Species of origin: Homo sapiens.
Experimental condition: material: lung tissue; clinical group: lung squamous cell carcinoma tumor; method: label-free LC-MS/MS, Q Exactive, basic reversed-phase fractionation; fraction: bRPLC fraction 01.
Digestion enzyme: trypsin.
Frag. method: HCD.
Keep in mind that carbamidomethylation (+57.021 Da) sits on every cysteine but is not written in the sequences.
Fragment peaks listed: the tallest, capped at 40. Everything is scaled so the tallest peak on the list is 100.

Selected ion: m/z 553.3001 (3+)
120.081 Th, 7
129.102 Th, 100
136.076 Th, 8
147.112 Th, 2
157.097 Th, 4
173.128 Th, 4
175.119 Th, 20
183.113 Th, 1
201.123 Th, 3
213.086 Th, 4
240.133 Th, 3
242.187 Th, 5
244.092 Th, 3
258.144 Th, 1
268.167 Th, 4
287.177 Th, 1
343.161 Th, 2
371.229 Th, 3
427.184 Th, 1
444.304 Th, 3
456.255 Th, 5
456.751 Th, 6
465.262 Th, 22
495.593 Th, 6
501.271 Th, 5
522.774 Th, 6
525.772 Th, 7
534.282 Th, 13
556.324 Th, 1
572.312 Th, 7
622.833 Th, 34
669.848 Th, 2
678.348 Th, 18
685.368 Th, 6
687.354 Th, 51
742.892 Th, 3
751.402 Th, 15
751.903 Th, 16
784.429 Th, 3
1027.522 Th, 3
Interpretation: [+43.0058]-IKETVDQVEELRR
Confidence: firm, 99%
Modifications: carbamylation on the N-terminus; Molecular formula: C69H120N22O25; Calculated mass: 1656.8795 Da; Mass error: -0.6 ppm; Share of listed intensity explained: 85%; Cleavages seen: 9 of 12; Protein: Cytoplasmic dynein 1 heavy chain 1 (DYNC1H1, Q14204); Protein positions: 3208-3220; Species: Homo sapiens; Measured neutral mass: 1656.878 Da
Assignments: 129.10 a1; 157.10 b1; 173.13 internal TV-CO; 175.12 y1; 183.11 internal TV-H2O; 201.12 internal TV; 244.09 internal DQ; 258.14 b4(2+); 268.17 b2-NH3; 287.18 y4(2+); 343.16 internal VDQ; 444.30 y3; 456.26 y7-H2O(2+); 456.75 y7-NH3(2+); 465.26 y7(2+); 501.27 y12(3+); 522.77 y8(2+); 556.32 y4-NH3; 572.31 y9(2+); 622.83 y10(2+); 678.35 y11-H2O(2+); 685.37 y5-NH3; 687.35 y11(2+); 742.89 y12-NH3(2+); 751.40 y12(2+); 751.90 y12(2+) iso1; 784.43 y6-NH3; 1027.52 y8-NH3